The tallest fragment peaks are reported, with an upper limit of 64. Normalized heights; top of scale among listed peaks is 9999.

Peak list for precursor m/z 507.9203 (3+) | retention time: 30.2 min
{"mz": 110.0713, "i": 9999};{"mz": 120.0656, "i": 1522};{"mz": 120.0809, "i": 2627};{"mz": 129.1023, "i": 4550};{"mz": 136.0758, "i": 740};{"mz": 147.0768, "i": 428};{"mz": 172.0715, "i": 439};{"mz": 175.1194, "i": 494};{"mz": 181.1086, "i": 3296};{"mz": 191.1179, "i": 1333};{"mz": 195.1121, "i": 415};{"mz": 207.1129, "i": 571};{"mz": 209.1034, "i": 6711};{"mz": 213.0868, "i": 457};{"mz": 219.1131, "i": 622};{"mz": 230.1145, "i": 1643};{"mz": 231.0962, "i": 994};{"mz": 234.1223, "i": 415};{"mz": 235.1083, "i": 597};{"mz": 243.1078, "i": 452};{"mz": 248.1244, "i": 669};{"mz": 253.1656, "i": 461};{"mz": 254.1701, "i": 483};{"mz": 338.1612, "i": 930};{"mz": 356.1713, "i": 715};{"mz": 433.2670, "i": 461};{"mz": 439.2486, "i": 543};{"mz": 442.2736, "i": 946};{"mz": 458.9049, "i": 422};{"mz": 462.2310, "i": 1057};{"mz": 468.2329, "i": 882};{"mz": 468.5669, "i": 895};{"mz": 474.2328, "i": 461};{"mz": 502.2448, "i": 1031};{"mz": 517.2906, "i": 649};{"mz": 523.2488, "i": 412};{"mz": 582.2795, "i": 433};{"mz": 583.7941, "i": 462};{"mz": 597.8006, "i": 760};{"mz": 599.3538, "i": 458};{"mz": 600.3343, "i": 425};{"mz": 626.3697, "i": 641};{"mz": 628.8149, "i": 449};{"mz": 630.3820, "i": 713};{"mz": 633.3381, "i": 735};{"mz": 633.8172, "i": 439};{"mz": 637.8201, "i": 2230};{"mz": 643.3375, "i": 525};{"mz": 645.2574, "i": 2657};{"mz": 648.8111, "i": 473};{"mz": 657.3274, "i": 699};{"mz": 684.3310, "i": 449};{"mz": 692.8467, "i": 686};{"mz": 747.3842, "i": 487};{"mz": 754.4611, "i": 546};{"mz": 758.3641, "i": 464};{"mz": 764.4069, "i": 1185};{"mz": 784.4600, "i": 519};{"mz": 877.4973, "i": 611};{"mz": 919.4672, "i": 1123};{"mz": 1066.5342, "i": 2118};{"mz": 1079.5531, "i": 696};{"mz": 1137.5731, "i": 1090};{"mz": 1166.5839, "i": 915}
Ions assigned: {"immonium H": 110.0713, "b2": 209.1034, "a2": 181.1086, "b6": 645.2574, "immonium F": 120.0809, "b11++": 637.8201, "y2-H2O": 230.1145, "y1": 120.0656, "int(AF-CO)": 191.1179, "y6": 764.4069, "y12+++": 462.2310, "prec-NH3+++": 502.2448, "y2-NH3": 231.0962, "b3-H2O": 338.1612, "y10": 1166.5839, "b3": 356.1713, "y11++": 657.3274, "y9": 1079.5531, "y12++": 692.8467, "y2": 248.1244, "int(MRTK)": 517.2906, "int(AF)": 219.1131, "y7": 877.4973, "int(FS)": 235.1083, "int(FS-CO)": 207.1129, "y7++": 439.2486, "y6-NH3": 747.3842, "y11-NH3++": 648.8111, "y10++": 583.7941, "b11-H2O++": 628.8149, "y12-NH3++": 684.3310, "b9++": 523.2488}
Ranked matches: {"HAFSSDLMRTKQT": 0.99}
Mods: none
Monoisotopic mass: 1520.7406 Da
Mass error: -1.0 ppm
Intensity explained: 66%
Backbone bonds with an ion: 9 of 12
Organism: Homo sapiens
Neutral mass: 1520.739 Da

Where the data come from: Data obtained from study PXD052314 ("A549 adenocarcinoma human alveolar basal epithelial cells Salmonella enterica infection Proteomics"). Species in the dataset: Escherichia coli and Homo sapiens. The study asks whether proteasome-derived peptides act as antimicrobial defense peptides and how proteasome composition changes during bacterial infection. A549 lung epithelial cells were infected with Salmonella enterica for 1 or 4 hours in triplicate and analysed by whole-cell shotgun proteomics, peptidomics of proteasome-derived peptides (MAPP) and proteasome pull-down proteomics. Sample details: strain: A549; material: cells. The peptides went into the measurement without being digested by a protease. The measurements used Orbitrap Exploris 480 as the mass spectrometer and HCD for fragmentation.